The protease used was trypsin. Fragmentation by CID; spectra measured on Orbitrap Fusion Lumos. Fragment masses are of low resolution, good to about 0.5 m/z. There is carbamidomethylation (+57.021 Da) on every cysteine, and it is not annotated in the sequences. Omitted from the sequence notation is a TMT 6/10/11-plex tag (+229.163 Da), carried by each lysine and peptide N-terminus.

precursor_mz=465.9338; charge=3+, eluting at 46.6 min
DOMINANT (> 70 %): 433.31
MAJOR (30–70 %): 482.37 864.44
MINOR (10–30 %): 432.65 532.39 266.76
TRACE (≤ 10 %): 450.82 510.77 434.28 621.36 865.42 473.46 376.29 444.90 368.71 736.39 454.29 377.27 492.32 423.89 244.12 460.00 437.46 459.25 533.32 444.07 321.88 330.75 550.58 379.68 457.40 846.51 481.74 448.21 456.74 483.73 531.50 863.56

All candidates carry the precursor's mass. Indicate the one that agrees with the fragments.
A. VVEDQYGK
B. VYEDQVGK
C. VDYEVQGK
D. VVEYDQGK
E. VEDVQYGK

The answer is B.

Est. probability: 0.99
Fragment matches:
| m/z | ion |
|---|---|
| 433.31 | y2 |
| 482.37 | b6^2 |
| 864.44 | b5 |
| 432.65 | b5^2 |
| 532.39 | y3 |
| 266.76 | y3^2 |
| 510.77 | b7^2 |
| 434.28 | y2 iso1 |
| 621.36 | b3 |
| 865.42 | b5 iso1 |
| 473.46 | b6-H2O^2 |
| 376.29 | y1 |
| 368.71 | b4^2 |
| 736.39 | b4 |
| 492.32 | b2 |
| 423.89 | b5-H2O^2 |
| 460.00 | precursor-H2O^3 |
| 533.32 | y3 iso1 |